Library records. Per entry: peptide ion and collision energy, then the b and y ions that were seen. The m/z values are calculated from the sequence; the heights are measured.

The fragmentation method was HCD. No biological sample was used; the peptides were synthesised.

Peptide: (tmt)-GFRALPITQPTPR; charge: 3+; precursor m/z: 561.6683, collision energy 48
```
175.119[100] = y_1
272.172[63] = y_2
287.192[31] = b_1
295.684[80] = b_3(2+)
331.203[27] = b_4(2+)
387.745[49] = b_5(2+)
434.260[42] = b_2
436.271[41] = b_6(2+)
470.272[29] = y_4
492.813[20] = b_7(2+)
590.361[19] = b_3
699.378[15] = y_6
774.482[7] = b_5
812.462[7] = y_7
909.515[17] = y_8
1093.636[5] = y_10
```

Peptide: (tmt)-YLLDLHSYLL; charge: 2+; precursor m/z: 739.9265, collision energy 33
```
245.186[6] = y_2
393.234[3] = b_1
492.789[57] = b_6(2+)
506.318[3] = b_2
536.305[100] = b_7(2+)
617.837[32] = b_8(2+)
619.402[4] = b_3
632.340[4] = y_5
674.379[22] = b_9(2+)
734.429[59] = b_4
745.424[4] = y_6
847.513[51] = b_5
984.572[6] = b_6
1071.604[2] = b_7
```

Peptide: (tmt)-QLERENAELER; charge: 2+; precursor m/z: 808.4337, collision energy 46
```
175.119[100] = y_1
304.162[8] = y_2
358.229[60] = b_1
417.246[21] = y_3
471.313[26] = b_2
500.275[6] = b_6(2+)
508.760[1] = y_8(2+)
535.793[4] = b_7(2+)
546.288[3] = y_4
573.281[1] = y_9(2+)
600.355[30] = b_3
617.325[3] = y_5
656.857[1] = b_9(2+)
721.378[3] = b_10(2+)
731.368[12] = y_6
756.457[3] = b_4
860.411[10] = y_7
885.499[4] = b_5
1016.512[3] = y_8
1070.579[2] = b_7
1199.622[7] = b_8
1441.748[5] = b_10
```

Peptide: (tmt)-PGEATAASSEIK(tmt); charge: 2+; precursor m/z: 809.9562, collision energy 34
```
327.223[2] = b_1
376.276[100] = y_1
384.244[16] = b_2
489.360[54] = y_2
513.287[76] = b_3
584.324[39] = b_4
618.402[12] = y_3
685.372[30] = b_5
705.434[17] = y_4
756.409[36] = b_6
792.466[29] = y_5
827.446[30] = b_7
863.504[29] = y_6
914.478[16] = b_8
934.541[22] = y_7
1001.510[7] = b_9
1035.588[21] = y_8
1106.625[25] = y_9
1130.553[36] = b_10
1235.668[6] = y_10
1243.637[18] = b_11
1292.690[7] = y_11
```

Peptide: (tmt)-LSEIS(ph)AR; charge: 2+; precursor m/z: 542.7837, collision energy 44
```
175.119[100] = y_1
246.156[18] = y_2
343.254[25] = b_1
430.286[20] = b_2
559.329[49] = b_3
672.413[9] = b_4
```

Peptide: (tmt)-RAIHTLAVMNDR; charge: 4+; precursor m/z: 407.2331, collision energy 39
```
175.119[82] = y_1
193.639[6] = b_1(2+)
229.158[5] = b_2(2+)
236.489[11] = b_4(3+)
270.171[8] = b_5(3+)
285.700[8] = b_3(2+)
290.146[13] = y_2
354.229[100] = b_4(2+)
386.271[6] = b_1
404.189[73] = y_3
404.753[90] = b_5(2+)
457.308[5] = b_2
461.295[97] = b_6(2+)
496.814[69] = b_7(2+)
535.229[87] = y_4
546.348[3] = b_8(2+)
570.393[10] = b_3
634.298[23] = y_5
705.335[19] = y_6
707.451[5] = b_4
808.499[3] = b_5
```

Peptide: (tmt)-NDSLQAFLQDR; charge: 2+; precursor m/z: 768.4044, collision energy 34
```
175.119[100] = y_1
290.146[8] = y_2
344.213[20] = b_1
418.204[8] = y_3
459.240[80] = b_2
531.289[9] = y_4
546.272[18] = b_3
659.356[21] = b_4
678.357[10] = y_5
749.394[16] = y_6
787.415[36] = b_5
858.452[43] = b_6
877.453[14] = y_7
990.537[7] = y_8
1005.520[33] = b_7
1077.569[52] = y_9
1118.604[15] = b_8
1192.596[14] = y_10
1246.663[4] = b_9
1361.690[33] = b_10
```

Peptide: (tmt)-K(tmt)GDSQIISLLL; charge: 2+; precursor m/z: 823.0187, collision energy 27
```
245.186[3] = y_2
544.329[12] = b_6(2+)
600.871[30] = b_7(2+)
644.387[39] = b_8(2+)
700.929[79] = b_9(2+)
757.471[100] = b_10(2+)
759.477[3] = b_3
1200.735[3] = b_7
```

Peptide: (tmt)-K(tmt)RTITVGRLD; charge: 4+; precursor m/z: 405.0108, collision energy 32
```
134.045[16] = y_1
247.129[8] = y_2
248.515[18] = b_2(3+)
280.164[4] = y_5(2+)
282.197[16] = b_3(3+)
294.218[6] = b_1(2+)
319.892[6] = b_4(3+)
330.687[2] = y_6(2+)
353.574[14] = b_5(3+)
386.597[6] = b_6(3+)
403.230[4] = y_3
405.604[18] = b_7(3+)
422.792[8] = b_3(2+)
457.638[10] = b_8(3+)
460.251[100] = y_4
529.858[8] = b_5(2+)
559.320[59] = y_5
579.392[4] = b_6(2+)
607.903[6] = b_7(2+)
660.367[49] = y_6
773.452[8] = y_7
874.499[4] = y_8
```

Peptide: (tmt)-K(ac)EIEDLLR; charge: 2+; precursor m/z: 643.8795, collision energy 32
```
175.119[53] = y_1
288.203[3] = y_2
386.226[3] = b_4(2+)
400.276[19] = b_1
401.287[100] = y_3
443.740[7] = b_5(2+)
444.245[3] = y_7(2+)
500.282[2] = b_6(2+)
516.314[13] = y_4
529.318[18] = b_2
642.402[11] = b_3
645.357[10] = y_5
758.441[12] = y_6
771.445[14] = b_4
886.472[89] = b_5
887.483[50] = y_7
999.556[29] = b_6
1112.640[18] = b_7
```

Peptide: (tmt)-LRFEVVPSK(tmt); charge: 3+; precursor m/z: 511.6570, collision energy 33
```
250.181[5] = b_2(2+)
280.684[42] = y_3(2+)
323.716[2] = b_3(2+)
330.218[2] = y_4(2+)
376.276[10] = y_1
388.237[40] = b_4(2+)
437.771[32] = b_5(2+)
463.308[20] = y_2
487.305[69] = b_6(2+)
535.832[4] = b_7(2+)
560.361[100] = y_3
579.348[2] = b_8(2+)
659.429[7] = y_4
775.466[3] = b_4
874.535[8] = b_5
973.603[10] = b_6
```